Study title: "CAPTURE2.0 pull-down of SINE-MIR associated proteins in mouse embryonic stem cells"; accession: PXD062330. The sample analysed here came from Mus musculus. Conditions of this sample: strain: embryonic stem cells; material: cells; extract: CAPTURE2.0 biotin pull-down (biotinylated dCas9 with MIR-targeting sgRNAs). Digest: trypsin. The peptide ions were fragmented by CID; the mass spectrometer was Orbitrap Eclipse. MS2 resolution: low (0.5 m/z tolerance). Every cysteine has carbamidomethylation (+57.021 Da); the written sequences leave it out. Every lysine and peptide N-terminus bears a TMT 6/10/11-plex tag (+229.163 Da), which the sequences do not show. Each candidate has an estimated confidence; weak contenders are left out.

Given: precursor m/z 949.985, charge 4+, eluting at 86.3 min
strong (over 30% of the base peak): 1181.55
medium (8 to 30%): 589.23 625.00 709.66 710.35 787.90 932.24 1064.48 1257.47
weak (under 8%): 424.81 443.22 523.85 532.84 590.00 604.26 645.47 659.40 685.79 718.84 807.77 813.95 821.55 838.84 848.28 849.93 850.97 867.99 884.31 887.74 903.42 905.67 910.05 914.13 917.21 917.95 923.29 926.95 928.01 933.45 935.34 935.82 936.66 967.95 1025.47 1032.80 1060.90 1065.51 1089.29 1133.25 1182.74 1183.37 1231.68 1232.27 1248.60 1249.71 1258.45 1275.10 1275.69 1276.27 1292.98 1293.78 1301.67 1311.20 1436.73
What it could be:
1) DCVPFSELASTPSGAFFQGISFPEISTRPPLGR (prob. 90%)
Chemical formula: C169[13C]4H263N42[15N]O51S
Calculated monoisotopic mass: 3795.9133 Da
Explained intensity: 51%
Bond coverage: 9 of 32
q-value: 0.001
Source protein: Lamina-associated polypeptide 2, isoforms alpha/zeta (Tmpo, Q61033)
Position in protein: 201-233
Taxon: Mus musculus
Residues whose order the peaks leave open: D1-V3, P4-F5, S6-E7, P12-S13, G14-Q18, G19-R33
Assignments: 1181.55 y22^2, 625.00 b9^2, 589.23 b8^2, 787.90 y22^3, 1064.48 b7, 604.26 b3, 1089.29 y20^2, 1275.10 y24^2, 848.28 b5, 1065.51 b7 M+1, 1231.68 y23^2, 813.95 y15^2, 1436.73 b11, 1248.60 b9, 1249.71 b9 M+1